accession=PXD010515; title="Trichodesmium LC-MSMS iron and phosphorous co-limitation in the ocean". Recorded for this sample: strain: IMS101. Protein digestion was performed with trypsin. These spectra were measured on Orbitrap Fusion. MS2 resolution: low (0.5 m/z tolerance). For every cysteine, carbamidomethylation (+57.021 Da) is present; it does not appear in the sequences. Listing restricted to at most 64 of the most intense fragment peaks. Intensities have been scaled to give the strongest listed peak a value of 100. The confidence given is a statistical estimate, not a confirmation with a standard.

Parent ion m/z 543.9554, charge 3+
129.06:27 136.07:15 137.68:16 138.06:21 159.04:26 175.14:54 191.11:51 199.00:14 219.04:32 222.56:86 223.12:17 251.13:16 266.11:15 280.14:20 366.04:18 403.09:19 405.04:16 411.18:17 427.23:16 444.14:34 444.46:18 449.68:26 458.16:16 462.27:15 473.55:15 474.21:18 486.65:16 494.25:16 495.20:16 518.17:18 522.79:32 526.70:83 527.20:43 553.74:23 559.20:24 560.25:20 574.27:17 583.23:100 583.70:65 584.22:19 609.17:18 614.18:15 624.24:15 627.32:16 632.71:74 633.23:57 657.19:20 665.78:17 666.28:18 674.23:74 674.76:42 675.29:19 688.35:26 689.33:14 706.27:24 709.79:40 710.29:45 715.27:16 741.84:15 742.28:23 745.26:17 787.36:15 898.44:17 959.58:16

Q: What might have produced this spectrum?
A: FAM(+15.99)VLHQIDDIRR
Assignment confidence: 0.99
Alternatives: -

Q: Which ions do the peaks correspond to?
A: 175.14 = y1 +R, 444.14 = y3 +IR, 222.56 = y3^2, 559.20 = y4 +D, 280.14 = y4^2, 674.23 = y5 +D, 787.36 = y6 +I, 458.16 = y7^2 +Q, 526.70 = y8^2 +H, 583.23 = y9^2 +L, 632.71 = y10^2 +V, 706.27 = y11^2 +M(+15.99), 742.28 = y12^2 +A, 219.04 = b2 +FA, 366.04 = b3 +M(+15.99), 715.27 = b6 +VLH, 427.23 = y3-NH3, 191.11 = a2

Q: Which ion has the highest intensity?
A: The peak at m/z 583.23 is assigned to y9^2, which represents the last 9 residues (LHQIDDIRR), charge 2+.

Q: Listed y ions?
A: y1, y3, y4, y5, y6, y7, y8, y9, y10, y11 and y12.

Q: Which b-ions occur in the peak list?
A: b2, b3 and b6.